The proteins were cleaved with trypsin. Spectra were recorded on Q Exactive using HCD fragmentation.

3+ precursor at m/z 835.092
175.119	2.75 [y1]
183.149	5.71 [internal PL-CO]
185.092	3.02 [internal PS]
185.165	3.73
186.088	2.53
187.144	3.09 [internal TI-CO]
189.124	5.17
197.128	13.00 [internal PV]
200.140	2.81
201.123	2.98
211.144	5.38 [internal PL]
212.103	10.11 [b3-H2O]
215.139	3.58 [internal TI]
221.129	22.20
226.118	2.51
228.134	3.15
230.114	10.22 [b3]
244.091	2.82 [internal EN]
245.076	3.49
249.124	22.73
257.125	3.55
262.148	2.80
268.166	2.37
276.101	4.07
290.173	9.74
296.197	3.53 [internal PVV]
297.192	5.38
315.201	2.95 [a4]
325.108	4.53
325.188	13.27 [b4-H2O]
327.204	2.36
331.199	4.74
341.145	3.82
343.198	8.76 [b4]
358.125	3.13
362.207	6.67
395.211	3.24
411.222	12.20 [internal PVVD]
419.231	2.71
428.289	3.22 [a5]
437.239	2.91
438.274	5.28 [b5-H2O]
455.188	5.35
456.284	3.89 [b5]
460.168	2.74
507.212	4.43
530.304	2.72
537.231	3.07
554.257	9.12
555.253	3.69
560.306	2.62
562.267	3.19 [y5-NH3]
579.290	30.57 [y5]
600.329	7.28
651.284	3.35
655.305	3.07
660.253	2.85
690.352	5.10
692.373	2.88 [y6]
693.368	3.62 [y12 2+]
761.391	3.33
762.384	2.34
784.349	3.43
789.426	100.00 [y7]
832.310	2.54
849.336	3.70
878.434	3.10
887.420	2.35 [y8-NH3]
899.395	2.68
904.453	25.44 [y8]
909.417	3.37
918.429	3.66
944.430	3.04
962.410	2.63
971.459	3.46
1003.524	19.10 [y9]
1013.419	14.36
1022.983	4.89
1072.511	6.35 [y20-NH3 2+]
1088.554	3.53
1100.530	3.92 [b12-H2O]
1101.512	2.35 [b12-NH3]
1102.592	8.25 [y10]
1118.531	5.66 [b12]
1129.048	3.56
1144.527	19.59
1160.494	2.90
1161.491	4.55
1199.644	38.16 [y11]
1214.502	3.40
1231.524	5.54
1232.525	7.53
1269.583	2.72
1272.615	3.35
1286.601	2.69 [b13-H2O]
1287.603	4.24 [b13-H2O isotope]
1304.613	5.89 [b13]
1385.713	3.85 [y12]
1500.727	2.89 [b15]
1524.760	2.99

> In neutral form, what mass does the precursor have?
By the relation M = (m/z − 1.00728) × 3, M is 2502.254 Da.

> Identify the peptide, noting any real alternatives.
GATILGSTSSENWPVVDPLPSYGR (strong)

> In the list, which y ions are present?
y1, y5, y6, y7, y8, y9, y10, y11 and y12.

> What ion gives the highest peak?
m/z 789.426 is identified as y7, representing the last 7 residues (PLPSYGR), charge 1+.

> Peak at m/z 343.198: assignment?
At m/z 343.198 the ion is b4, which denotes the first 4 residues (GATI), charge 1+.